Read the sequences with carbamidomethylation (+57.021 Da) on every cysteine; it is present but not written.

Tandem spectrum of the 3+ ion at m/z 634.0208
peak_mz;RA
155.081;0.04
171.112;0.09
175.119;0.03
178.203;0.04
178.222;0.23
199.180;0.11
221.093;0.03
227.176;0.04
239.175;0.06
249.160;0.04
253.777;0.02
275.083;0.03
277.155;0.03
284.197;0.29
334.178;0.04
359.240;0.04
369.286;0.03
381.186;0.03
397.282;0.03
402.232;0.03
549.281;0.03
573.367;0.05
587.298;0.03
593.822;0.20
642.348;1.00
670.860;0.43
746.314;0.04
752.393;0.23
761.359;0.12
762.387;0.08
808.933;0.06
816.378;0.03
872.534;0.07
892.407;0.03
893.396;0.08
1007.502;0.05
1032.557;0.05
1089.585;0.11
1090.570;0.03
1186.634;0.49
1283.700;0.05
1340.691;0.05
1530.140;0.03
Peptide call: GILLYGPPGCGK[GG]TLLAR
Confidence in the match: 99%
Other contenders: none
Modifications: a diglycine remnant of ubiquitin on K12
Explained intensity: 78%
Bond coverage: 12 of 16
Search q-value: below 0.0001
Protein: Vesicle-fusing ATPase (NSF, P46459)
Species: Homo sapiens
Residues whose order the peaks leave open: G1-I2, G11-K12, T13-L14, L15-A16
Assigned peaks: 175.119 = y1+, 359.240 = y3+, 573.367 = y5+, 872.534 = y7+, 1032.557 = y8+, 1089.585 = y9+, 1186.634 = y10+, 593.822 = y10++, 1283.700 = y11+, 642.348 = y11++, 670.860 = y12++, 752.393 = y13++, 808.933 = y14++, 171.112 = b2+, 284.197 = b3+, 397.282 = b4+, 369.286 = a4+, 155.081 = GP internal, 199.180 = IL-CO internal, 221.093 = YG internal, 227.176 = IL internal, 249.160 = LY-CO internal, 275.083 = GCG internal, 277.155 = LY internal, 334.178 = LYG internal

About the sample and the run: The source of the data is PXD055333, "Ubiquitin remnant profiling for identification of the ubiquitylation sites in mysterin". Sample organism: Homo sapiens. Sample details: strain: HEK293T; material: cells; genotype: mysterin ATPase mutant (K2426A/K2775A) overexpression; extract: K-ε-GG ubiquitin remnant peptide enrichment. The digestion used trypsin. Which instrument and fragmentation? Orbitrap Fusion Lumos and HCD.